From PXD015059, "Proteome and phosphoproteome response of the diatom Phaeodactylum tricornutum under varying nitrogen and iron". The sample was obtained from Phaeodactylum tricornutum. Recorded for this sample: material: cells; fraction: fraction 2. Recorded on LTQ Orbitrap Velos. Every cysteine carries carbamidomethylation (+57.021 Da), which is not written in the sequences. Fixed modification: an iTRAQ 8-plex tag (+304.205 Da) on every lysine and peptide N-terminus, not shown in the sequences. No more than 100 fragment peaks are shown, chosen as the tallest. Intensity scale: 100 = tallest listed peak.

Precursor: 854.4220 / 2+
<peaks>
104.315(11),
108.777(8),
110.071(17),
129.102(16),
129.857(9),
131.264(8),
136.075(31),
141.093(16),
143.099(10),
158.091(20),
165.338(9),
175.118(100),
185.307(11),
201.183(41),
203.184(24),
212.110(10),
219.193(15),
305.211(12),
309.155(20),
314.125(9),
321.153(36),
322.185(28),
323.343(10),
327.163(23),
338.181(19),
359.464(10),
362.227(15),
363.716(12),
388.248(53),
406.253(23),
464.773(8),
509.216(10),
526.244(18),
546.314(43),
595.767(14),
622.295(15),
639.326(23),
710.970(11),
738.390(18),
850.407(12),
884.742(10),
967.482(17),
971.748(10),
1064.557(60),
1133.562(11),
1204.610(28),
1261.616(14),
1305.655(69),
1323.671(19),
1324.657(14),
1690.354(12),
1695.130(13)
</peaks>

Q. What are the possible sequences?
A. TAS[Phospho]PTQVLGMYR (prob. 99%)

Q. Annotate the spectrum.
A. 175.118 -> y_1, 338.181 -> y_2, 526.244 -> y_4, 639.326 -> y_5, 738.390 -> y_6, 967.482 -> y_8, 1064.557 -> y_9, 406.253 -> b_1, 158.091 -> y_1-NH3, 321.153 -> y_2-NH3, 509.216 -> y_4-NH3, 622.295 -> y_5-NH3, 1133.562 -> y_10-H3PO4, 1204.610 -> y_11-H3PO4, 546.314 -> b_3-H3PO4, 309.155 -> int(PTQ-H2O), 327.163 -> int(PTQ), 136.075 -> immonium Y, 305.211 -> cleaved tag

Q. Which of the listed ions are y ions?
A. y1, y2, y4, y5, y6, y8 and y9.